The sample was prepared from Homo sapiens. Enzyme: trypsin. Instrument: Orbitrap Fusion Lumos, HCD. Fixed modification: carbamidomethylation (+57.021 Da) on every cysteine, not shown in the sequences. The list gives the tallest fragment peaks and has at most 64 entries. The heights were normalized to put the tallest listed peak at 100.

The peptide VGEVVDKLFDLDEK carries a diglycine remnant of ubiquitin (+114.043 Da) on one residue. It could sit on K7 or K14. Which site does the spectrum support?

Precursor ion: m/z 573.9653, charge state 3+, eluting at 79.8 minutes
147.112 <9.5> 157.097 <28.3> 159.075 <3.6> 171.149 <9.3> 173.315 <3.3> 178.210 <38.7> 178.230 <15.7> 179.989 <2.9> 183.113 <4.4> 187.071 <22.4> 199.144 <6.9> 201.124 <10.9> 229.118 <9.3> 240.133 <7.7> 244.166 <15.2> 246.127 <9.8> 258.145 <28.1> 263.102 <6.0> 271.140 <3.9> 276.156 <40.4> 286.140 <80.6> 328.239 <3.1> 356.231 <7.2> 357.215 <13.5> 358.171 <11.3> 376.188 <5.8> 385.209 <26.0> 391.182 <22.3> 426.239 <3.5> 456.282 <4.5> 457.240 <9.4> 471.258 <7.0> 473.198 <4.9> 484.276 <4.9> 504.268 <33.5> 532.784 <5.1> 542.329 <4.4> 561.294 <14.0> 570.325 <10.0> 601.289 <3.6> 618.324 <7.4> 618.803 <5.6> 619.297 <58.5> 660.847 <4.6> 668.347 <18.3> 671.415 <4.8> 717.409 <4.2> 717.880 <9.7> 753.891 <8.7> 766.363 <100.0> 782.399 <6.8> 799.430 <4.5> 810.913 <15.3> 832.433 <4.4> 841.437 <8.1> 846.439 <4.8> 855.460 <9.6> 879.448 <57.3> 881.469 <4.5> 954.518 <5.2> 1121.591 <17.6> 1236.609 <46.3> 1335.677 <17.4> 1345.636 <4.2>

Supporting ion data: y5+ at 619.297, y6+ at 766.363 and y7+ at 879.448. Fit: K7, not K14. Answer: K7 (VGEVVDK(gg)LFDLDEK).

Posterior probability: 99%
Matched peaks: y1+ = 147.112, b2+ = 157.097, internal GE-CO = 159.075, internal VV-CO = 171.149, internal GE = 187.071, internal VV = 199.144, internal EV-CO = 201.124, internal EV = 229.118, a3+ = 258.145, internal FD = 263.102, y2+ = 276.156, b3+ = 286.140, internal K(gg)L = 356.231, a4+ = 357.215, internal DK(gg) = 358.171, internal LFD = 376.188, b4+ = 385.209, y3+ = 391.182, a5+ = 456.282, internal VDK(gg) = 457.240, internal DK(gg)L = 471.258, b5+ = 484.276, y4+ = 504.268, y8++ = 561.294, internal VDK(gg)L = 570.325, y5-H2O+ = 601.289, internal DK(gg)LF = 618.324, y9++ = 618.803, y5+ = 619.297, y10++ = 668.347, y11++ = 717.880, y6+ = 766.363, y12++ = 782.399, y13++ = 810.913, b7+ = 841.437, y7+ = 879.448, b8+ = 954.518, y8+ = 1121.591, y9+ = 1236.609, y10+ = 1335.677